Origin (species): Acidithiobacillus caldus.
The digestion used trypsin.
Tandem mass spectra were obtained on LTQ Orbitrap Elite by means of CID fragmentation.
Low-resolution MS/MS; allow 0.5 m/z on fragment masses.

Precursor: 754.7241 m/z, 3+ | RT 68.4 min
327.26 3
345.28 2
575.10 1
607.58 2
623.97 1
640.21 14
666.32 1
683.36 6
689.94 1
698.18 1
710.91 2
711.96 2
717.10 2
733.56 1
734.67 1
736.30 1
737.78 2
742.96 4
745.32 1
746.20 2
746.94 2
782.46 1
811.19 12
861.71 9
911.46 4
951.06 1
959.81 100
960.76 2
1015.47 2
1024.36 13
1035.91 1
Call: NTEPVTGADLDNAVQALLQHR (high)
Modifications: none
Molecular formula: C95H156N30O34
Monoisotopic mass: 2261.1400 Da
Explained intensity: 81%
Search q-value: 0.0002
Source protein: Alkyl hydroperoxide reductase (BAE27_14375, A0A1E7YTC9)
Residues: 145-165
Precursor neutral mass: 2261.150 Da
Ion assignments:
- b3-H2O+, 327.26
- b3+, 345.28
- y18+++, 640.21
- y19+++, 683.36
- y15++, 811.19
- y16++, 861.71
- y17++, 911.46
- y18++, 959.81
- y19++, 1024.36